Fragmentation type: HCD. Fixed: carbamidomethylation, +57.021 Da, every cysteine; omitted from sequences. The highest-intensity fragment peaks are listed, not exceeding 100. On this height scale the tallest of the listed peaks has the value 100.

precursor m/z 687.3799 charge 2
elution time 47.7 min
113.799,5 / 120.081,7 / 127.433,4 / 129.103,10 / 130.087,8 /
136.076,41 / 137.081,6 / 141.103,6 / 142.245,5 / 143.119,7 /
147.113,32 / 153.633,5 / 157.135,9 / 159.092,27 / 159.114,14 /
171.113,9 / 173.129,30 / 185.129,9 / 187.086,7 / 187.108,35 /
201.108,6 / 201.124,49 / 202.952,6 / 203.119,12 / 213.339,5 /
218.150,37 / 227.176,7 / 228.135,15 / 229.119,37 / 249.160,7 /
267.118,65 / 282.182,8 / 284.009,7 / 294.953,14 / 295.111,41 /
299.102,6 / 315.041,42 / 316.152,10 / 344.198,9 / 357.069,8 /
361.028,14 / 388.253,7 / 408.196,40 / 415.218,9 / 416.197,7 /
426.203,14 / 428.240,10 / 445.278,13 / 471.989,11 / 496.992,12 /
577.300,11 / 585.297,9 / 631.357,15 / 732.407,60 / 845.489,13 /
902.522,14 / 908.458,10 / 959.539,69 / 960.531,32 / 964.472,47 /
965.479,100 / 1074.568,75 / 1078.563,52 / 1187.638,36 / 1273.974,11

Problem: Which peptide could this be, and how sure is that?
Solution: VSLDGGLTWQVAK (prob. 0.99)

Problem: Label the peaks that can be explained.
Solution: 1074.568 y10, 959.539 y9, 732.407 y6, 201.124 y2-NH3, 218.150 y2, 1187.638 y11, 187.108 b2, 147.113 y1, 159.092 imm. W, 228.135 internal-GGL, 631.357 y5, 159.114 a2, 445.278 y4, 845.489 y7, 129.103 y1-H2O, 316.152 internal-SLD, 415.218 b4, 130.087 y1-NH3, 282.182 b3-H2O, 416.197 internal-TWQ

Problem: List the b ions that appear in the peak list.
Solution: b2 and b4.

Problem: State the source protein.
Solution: Sulfite oxidase, mitochondrial (SUOX, P51687), residues 462 to 474.

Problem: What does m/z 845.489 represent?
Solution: mz=845.489; ion=y7; description=the last 7 residues (LTWQVAK), charge 1+